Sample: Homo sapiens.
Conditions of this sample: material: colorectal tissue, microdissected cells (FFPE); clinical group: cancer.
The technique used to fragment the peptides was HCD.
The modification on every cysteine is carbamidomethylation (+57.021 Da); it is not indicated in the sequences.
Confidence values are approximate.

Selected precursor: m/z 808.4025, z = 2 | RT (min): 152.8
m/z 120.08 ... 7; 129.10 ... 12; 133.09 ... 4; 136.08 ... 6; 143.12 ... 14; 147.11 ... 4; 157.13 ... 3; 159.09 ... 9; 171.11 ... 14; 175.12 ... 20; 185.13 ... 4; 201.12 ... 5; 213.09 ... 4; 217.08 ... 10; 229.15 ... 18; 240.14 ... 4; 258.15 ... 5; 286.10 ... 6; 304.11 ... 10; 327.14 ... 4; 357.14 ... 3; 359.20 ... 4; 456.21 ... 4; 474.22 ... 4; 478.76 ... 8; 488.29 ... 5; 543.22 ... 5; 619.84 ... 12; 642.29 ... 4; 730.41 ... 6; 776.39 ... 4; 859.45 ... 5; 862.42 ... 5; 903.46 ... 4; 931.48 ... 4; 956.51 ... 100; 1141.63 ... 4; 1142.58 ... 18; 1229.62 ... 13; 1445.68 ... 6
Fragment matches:
- y1 +R, 175.12
- y4 +LAE, 488.29
- y6 +LE, 730.41
- y7 +E, 859.45
- y8 +P, 956.51
- y8²⁺, 478.76
- y9 +W, 1142.58
- y10 +S, 1229.62
- y12 +SE, 1445.68
- b2 +AV, 171.11
- b3 +S, 258.15
- b5 +ES, 474.22
- b3-H2O, 240.14
- b5-H2O, 456.21
- b6-H2O, 642.29
- a2, 143.12
- internal LA-CO, 157.13
- internal LA, 185.13
- internal SE, 217.08
- internal SES-H2O, 286.10
- internal SES, 304.11
- W immonium, 159.09
Rank 1: AVSESWPELELAER (high)
Mass error: +0.9 ppm | Protein match: Leucine-rich repeat-containing protein 47 (LRRC47, Q8N1G4) | Measured neutral mass: 1614.790 Da